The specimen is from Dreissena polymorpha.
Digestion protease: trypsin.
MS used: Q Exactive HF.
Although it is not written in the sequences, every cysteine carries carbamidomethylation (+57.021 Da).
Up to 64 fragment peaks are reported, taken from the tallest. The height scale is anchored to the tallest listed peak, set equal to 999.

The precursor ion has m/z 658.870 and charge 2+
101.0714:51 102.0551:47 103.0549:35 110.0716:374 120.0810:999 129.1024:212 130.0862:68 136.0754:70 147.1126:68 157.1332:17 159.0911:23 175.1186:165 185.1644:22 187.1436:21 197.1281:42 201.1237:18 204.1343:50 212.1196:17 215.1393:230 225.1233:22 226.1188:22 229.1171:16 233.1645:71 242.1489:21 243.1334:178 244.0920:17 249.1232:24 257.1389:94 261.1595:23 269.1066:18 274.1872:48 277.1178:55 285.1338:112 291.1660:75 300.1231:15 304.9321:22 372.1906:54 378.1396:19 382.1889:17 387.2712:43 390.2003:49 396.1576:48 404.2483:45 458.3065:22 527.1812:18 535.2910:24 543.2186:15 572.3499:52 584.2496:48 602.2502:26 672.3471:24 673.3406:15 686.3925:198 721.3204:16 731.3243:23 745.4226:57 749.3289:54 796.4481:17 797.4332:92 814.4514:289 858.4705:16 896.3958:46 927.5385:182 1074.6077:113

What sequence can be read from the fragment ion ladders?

From precursor m/z 658.870 and charge 2+, the neutral mass comes to 1315.725 Da.

y series, C-terminal end first, starting from the mass of water plus a proton (19.018):
y1 175.1186: +156.1008 = R
y2 274.1872: +99.0686 = V
y3 387.2712: +113.0840 = L/I
y4 458.3065: +71.0353 = A
y5 572.3499: +114.0434 = N
y6 686.3925: +114.0426 = N
y7 814.4514: +128.0589 = Q
y8 927.5385: +113.0871 = L/I
y9 1074.6077: +147.0692 = F
From the last y ion to the whole peptide (MH+): 242.13 = tentatively E + L/I, or K + N, order unknown

b series | from N-terminus | start H+ (1.007):
b2 243.1334: +242.1261 = tentatively E + L/I, or K + N, order unknown
b3 390.2003: +147.0669 = F

Combined: (242.1261 Da)FLQNNALVR. These steps give only the mass of each gap. Any L could be I.

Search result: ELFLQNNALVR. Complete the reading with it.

- EL: calculated 242.127, observed 242.1261
The peptide's calculated mass is 1315.725 Da.

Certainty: near certain, 99%
Fragment assignments:
175.12	y1
274.19	y2
387.27	y3
458.31	y4
572.35	y5
686.39	y6
814.45	y7
927.54	y8
1074.61	y9
243.13	b2
390.20	b3
225.12	b2-18
372.19	b3-18
102.06	a1
215.14	a2
233.16	int. LF-28
242.15	int. LQ
261.16	int. LF
101.07	imm Q
120.08	imm F
Looks chimeric with: HFETSFFFEEHMISGK (3+, m/z 658.30): y1 147.11, y2 204.13, b2 285.13, y3 291.17, y4 404.25, y5 535.29, y6 672.35, b6 749.33, b7 896.40